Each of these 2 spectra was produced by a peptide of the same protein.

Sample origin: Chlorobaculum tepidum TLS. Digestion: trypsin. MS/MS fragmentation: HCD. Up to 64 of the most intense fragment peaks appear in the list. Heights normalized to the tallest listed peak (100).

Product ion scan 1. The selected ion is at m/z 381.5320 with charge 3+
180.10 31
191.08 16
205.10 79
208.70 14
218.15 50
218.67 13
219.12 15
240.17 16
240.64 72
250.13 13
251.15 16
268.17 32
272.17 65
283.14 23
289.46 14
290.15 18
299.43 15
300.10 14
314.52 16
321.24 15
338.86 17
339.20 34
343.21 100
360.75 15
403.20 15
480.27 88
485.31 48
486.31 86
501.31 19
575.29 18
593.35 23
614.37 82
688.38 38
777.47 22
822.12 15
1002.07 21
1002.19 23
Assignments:
m/z 191.08: a2
m/z 240.64: y4²⁺
m/z 272.17: y2
m/z 343.21: y3
m/z 403.20: int AM(ox)AL
m/z 480.27: y4
m/z 593.35: y5
m/z 777.47: y7
Best candidate: M(ox)AM(ox)ALLHAPR, 99%

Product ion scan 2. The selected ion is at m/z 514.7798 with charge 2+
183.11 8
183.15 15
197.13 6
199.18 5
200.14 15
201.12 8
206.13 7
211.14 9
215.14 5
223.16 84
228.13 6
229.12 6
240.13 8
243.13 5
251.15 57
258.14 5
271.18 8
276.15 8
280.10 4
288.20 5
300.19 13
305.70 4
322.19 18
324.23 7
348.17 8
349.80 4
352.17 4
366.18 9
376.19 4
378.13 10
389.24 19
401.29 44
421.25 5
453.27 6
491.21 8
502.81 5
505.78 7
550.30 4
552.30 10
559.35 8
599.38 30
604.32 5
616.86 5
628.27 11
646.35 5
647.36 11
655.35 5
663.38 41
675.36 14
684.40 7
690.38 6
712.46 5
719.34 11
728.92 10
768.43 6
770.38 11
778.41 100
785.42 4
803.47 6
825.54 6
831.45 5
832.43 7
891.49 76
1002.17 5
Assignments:
m/z 223.16: a2
m/z 229.12: int LD
m/z 251.15: b2
m/z 271.18: y2-NH3
m/z 288.20: y2
m/z 348.17: b3-H2O
m/z 366.18: b3
m/z 376.19: int LDF
m/z 378.13: int DFD
m/z 401.29: y3
m/z 491.21: int LDFD
m/z 505.78: precursor-H2O²⁺
m/z 628.27: b5
m/z 646.35: y5-NH3
m/z 663.38: y5
m/z 778.41: y6
m/z 891.49: y7
Best candidate: HLDFDLLR, 99%
Apparently also in the isolation window: ISNM(ox)KELLPILEK (3+), giving b2 201.12, y2 276.15, y3 389.24, y5 599.38, y6 712.46, b6 719.34, y7 825.54, b7 832.43

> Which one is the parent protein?
YbaK/aminoacyl-tRNA synthetase-associated domain-containing protein (CT1883, Q8KBA6).

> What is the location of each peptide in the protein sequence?
MAMALLHAPR (54-63), HLDFDLLR (64-71).

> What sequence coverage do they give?
18 of 155 residues, which is 12%.